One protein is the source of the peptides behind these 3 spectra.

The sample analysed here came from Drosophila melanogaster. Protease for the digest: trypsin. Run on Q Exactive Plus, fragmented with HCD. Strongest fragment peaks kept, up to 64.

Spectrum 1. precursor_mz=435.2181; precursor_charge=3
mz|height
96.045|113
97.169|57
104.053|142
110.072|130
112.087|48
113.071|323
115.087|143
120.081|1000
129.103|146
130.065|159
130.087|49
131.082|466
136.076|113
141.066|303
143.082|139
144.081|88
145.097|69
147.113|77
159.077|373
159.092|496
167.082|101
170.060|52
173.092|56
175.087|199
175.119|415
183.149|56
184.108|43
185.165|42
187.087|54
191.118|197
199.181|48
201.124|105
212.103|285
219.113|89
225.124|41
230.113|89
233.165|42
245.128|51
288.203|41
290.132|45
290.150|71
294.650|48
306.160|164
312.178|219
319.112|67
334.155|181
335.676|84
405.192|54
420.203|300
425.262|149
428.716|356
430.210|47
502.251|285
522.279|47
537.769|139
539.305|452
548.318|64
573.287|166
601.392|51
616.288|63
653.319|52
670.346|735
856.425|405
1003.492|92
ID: GTAAFWMNLHR
Match confidence: very strong
Could also be: none found
Fragment matches:
104.05: imm. M
110.07: imm. H
112.09: imm. R-NH3
115.09: int AA-CO
120.08: imm. F
131.08: a2
141.07: b2-H2O
143.08: int AA
145.10: int TA-CO
159.08: b2
159.09: imm. W
173.09: int TA
175.12: y1
191.12: int AF-CO
212.10: b3-H2O
219.11: int AF
230.11: b3
290.15: int AAF
306.16: int FW-CO
312.18: y2
334.16: int FW
335.68: y5++
405.19: int AFW
420.20: y6-NH3++
425.26: y3
428.72: y6++
430.21: b5-H2O
502.25: y7++
522.28: y4-NH3
537.77: y8++
539.31: y4
573.29: y9++
616.29: b6-H2O
653.32: y5-NH3
670.35: y5
856.43: y6
1003.49: y7

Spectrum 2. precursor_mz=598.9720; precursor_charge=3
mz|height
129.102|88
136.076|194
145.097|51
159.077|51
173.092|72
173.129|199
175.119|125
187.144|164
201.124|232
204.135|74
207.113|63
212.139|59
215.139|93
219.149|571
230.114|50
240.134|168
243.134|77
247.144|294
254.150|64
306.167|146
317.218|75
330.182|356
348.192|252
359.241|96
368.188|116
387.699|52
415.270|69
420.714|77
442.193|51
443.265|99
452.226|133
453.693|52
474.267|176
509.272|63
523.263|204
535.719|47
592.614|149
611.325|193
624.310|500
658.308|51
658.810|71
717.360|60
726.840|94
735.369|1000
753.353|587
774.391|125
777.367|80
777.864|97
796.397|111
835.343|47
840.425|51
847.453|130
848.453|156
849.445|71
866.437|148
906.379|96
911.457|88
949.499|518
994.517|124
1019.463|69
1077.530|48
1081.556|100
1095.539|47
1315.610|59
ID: ATVQNSVTGALETANYR
Match confidence: very strong
Could also be: none found
Fragment matches:
136.08: imm. Y
145.10: a2
173.09: b2
175.12: y1
230.11: int TGA
254.15: b3-H2O
452.23: y3
523.26: y4
624.31: y5
753.35: y6
840.43: b9-H2O
866.44: y7
911.46: b10-H2O
1077.53: y10-H2O
1095.54: y10

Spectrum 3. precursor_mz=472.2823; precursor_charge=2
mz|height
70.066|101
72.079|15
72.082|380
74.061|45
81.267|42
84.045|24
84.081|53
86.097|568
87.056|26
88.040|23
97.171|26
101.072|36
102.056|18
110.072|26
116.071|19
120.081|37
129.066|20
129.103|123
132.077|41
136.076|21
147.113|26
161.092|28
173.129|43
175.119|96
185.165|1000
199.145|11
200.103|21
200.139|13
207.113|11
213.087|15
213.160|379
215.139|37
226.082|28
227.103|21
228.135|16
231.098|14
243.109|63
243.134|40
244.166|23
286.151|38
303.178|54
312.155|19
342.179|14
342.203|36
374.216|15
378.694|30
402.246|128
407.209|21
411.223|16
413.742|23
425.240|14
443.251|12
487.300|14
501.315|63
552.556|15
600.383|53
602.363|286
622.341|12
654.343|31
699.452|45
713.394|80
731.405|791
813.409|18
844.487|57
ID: VIETVVQR
Match confidence: very strong
Could also be: none found
Fragment matches:
72.08: imm. V
74.06: imm. T
84.05: imm. E-H2O
86.10: imm. L/I
101.07: imm. Q
102.06: imm. E
175.12: y1
185.17: a2
199.15: int VV
200.14: int VQ-CO
213.09: int ET-H2O
213.16: b2
215.14: int IE-CO
228.14: int VQ
231.10: int ET
243.13: int IE
286.15: y2-NH3
303.18: y2
342.20: b3
402.25: y3
413.74: y7-H2O++
425.24: b4-H2O
443.25: b4
501.32: y4
602.36: y5
713.39: y6-H2O
731.41: y6
844.49: y7

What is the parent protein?
procollagen-proline 4-dioxygenase (PH4alphaEFB, Q9VA69).

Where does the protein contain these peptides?
ATVQNSVTGALETANYR (374-390), VIETVVQR (404-411), GTAAFWMNLHR (491-501).

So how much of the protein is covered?
The peptides include 36 of the 550 residues of the protein (7%).